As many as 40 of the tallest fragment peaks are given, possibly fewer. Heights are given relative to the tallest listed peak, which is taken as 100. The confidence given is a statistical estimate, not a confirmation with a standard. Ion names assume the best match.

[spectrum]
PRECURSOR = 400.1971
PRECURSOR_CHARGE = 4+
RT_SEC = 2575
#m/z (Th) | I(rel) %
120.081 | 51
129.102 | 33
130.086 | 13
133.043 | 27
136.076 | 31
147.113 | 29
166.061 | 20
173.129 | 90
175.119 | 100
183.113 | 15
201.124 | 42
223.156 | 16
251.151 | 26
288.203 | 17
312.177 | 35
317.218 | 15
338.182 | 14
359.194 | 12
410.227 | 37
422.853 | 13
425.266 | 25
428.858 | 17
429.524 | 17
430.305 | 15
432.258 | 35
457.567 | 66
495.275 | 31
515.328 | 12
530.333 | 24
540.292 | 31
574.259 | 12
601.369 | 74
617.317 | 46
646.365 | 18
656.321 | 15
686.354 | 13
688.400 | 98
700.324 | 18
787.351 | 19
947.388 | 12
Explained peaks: y(1) (175.119); y(2) (312.177); y(3) (425.266); y(4) (540.292); y(5) (700.324); y(6) (787.351); y(7) (947.388); y(9)^2 (574.259); y(10)^3 (428.858); b(2) (201.124); b(2)-H2O (183.113); a(2) (173.129); int SLH (338.182); Imm-C(cam) (133.043)
Sequence: LSLHSLC[+57.0215]SC[+57.0215]DIHR
Confidence in the match: confident
Modifications: carbamidomethylation on C7 and carbamidomethylation on C9
Formula: C65H108N22O21S2
Calculated monoisotopic mass: 1596.7501 Da
Precursor mass error: +5.8 ppm
Share of listed intensity explained: 37%
Cleavages seen: 10 of 12
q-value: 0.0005
Neutral mass: 1596.759 Da
Residues the ladder does not order: L1-S2, S5-L6

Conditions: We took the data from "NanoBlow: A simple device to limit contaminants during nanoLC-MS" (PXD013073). Material from Mus musculus was analysed. Conditions of this sample: material: brain tryptic digest; dose: 100 ng peptide injected. Digest: trypsin. Acquisition details: instrument Q Exactive, fragmentation HCD.